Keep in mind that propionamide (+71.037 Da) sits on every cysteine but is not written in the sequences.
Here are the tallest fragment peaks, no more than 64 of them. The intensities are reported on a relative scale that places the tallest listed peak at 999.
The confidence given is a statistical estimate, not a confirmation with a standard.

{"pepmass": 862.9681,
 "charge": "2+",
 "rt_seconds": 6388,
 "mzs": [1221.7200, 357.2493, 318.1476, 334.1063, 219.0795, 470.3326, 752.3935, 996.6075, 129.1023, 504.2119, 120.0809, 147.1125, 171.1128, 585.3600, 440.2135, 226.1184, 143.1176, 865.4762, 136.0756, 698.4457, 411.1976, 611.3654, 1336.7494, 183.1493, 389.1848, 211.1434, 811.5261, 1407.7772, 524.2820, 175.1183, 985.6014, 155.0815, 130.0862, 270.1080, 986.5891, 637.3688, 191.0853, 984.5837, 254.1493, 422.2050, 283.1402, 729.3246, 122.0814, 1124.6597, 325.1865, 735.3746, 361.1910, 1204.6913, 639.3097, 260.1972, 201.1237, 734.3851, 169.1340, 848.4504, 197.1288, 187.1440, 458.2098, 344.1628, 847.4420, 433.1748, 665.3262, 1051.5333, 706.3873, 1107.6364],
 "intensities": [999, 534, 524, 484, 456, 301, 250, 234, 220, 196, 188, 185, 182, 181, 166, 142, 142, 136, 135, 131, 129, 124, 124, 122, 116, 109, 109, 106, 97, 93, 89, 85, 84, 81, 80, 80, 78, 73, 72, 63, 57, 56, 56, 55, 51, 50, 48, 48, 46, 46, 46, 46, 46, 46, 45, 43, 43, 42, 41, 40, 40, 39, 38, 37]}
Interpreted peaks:
  147.1125 y1
  260.1972 y2
  357.2493 y3
  470.3326 y4
  585.3600 y5
  698.4457 y6
  811.5261 y7
  996.6075 y9
  1124.6597 y10
  1221.7200 y11
  611.3654 y11^2
  1336.7494 y12
  1407.7772 y13
  171.1128 b2
  318.1476 b3
  389.1848 b4
  504.2119 b5
  729.3246 b7
  129.1023 y1-18
  130.0862 y1-17
  1107.6364 y10-17
  1204.6913 y11-17
  254.1493 b3-64
  325.1865 b4-64
  440.2135 b5-64
  665.3262 b7-64
  143.1176 a2
  361.1910 a4
  183.1493 int LP-28
  191.0853 int M(ox)A-28
  211.1434 int LP
  219.0795 int M(ox)A
  226.1184 int PQ
  283.1402 int PQG
  334.1063 int M(ox)AD
  411.1976 int PQGQ
  524.2820 int PQGQI
  637.3688 int PQGQII
Peptide: GLM(ox)ADPQGQIIDLPIK
Conf.: 99%
Alternative assignments: none
Chemical formula: C76H129N19O24S
Calculated monoisotopic mass: 1723.9179 Da
Intensity explained: 78%
Cleavages seen: 13 of 15
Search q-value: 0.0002
Order not fixed by the main ion series: G1-L2, G8-Q9

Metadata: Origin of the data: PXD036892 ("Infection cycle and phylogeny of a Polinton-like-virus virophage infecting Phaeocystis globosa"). The study isolates and characterises a virophage (PgVV-14T) that co-infects the alga Phaeocystis globosa together with the giant virus PgV-14T. Proteomics was done on purified viral particles, a virophage-only lysate, and infected versus control cells at early, middle and late infection (4, 6 and 8 h). Protease: trypsin. Fragmentation = HCD.